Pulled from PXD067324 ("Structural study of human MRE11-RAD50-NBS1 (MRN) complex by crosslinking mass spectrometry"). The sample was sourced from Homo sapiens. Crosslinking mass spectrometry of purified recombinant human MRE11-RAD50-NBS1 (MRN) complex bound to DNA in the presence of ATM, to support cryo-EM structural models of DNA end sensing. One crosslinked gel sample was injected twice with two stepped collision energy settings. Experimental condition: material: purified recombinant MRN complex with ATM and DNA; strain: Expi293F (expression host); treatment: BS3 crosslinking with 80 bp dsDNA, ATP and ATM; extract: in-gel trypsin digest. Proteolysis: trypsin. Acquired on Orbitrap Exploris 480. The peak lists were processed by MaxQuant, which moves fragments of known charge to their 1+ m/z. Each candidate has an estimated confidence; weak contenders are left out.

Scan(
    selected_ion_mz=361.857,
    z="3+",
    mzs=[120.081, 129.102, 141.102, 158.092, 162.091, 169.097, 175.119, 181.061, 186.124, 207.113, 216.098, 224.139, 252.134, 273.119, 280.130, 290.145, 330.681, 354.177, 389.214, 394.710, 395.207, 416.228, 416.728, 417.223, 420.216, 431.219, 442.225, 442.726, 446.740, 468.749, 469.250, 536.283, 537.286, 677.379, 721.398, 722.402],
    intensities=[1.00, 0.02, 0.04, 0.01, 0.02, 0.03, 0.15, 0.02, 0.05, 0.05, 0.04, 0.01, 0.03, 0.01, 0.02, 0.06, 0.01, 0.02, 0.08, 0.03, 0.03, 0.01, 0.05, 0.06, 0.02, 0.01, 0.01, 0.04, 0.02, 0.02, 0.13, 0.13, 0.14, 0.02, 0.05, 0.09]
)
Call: FSQK(+57.02)FVDR (confidence 0.90)
Modifications: carbamidomethylation on K4
Calculated monoisotopic mass: 1082.5509 Da
Share of listed intensity explained: 64%
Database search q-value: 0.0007
Protein: Double-strand break repair protein MRE11 (MRE11, P49959)
Organism: Homo sapiens
Peak identities:
ion	m/z
Imm-F	120.081
y1-NH3	158.092
y1	175.119
a2	207.113
internal SQ	216.098
y2-NH3	273.119
y2	290.145
y3	389.214
y6-H2O^2	416.228
y7^2	468.749
y4	536.283
y5	721.398